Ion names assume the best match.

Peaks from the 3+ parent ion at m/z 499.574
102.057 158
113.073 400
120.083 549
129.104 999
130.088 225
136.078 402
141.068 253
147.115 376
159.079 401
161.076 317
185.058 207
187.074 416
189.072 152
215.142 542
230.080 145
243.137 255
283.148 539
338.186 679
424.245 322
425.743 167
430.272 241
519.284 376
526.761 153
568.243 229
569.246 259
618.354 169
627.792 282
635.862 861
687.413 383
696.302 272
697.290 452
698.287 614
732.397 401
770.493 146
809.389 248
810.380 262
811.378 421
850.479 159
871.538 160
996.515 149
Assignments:
y2 +YR: 338.186
y5 +NDE: 696.302
y6 +I: 809.389
y8^2+ +DK: 526.761
y10^2+ +SD: 627.792
b2 +LE: 243.137
a2: 215.142
imm(E): 102.057
imm(Y): 136.078
Leading candidate: LESDDKINDEYR [probable]
Modified residues: none | Theoretical neutral mass: 1495.6791 Da | Matched intensity: 22% | Backbone bonds with an ion: 5 of 11 | Protein match: Glycoside hydrolase family 1 protein (CKN69_05800, A0A2R8A347) | Residues: 389-400 | Protein's organism: Carnobacterium divergens

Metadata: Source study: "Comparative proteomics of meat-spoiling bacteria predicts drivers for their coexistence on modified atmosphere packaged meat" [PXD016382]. Sample conditions: material: bacterial cells; medium: meat simulation medium; time: exponential growth phase. Proteins were cut into peptides with trypsin. Measured on Q Exactive HF-X (HCD).